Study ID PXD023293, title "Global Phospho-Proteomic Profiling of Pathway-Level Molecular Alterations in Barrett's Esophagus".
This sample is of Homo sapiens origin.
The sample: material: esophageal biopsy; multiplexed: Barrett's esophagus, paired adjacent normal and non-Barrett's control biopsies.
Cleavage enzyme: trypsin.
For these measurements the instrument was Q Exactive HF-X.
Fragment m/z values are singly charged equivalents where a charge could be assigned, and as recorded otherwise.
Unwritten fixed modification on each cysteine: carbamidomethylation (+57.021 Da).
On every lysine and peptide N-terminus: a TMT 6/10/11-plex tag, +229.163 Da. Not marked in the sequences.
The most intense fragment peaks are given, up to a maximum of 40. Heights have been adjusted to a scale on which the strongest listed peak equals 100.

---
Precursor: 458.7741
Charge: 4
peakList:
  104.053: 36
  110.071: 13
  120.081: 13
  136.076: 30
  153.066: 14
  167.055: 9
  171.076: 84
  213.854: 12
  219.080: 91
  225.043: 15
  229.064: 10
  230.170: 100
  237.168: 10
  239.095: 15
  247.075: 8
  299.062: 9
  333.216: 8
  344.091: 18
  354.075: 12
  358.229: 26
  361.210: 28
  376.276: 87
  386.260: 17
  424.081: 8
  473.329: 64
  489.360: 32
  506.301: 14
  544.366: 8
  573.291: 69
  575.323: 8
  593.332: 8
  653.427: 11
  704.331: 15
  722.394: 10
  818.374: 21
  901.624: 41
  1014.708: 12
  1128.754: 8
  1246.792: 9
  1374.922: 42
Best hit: MPDMNIKAPK
Reliability: 99%
Calculated mass: 1831.0668 Da; Mass error: +0.3 ppm; Explained intensity: 49%; Bond coverage: 8 of 9; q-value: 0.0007; Source protein: Neuroblast differentiation-associated protein AHNAK (AHNAK, Q09666); Location: 3533-3542; Species: Homo sapiens; Order not fixed by the main ion series: P2-D3
Fragment matches:
mz,ion
230.170,tag ion
376.276,y1
573.291,b3
473.329,y2
901.624,y4
104.053,immonium M
361.210,b1
818.374,b5
704.331,b4
1014.708,y5
237.168,y2++
333.216,a1
1128.754,y6
544.366,y3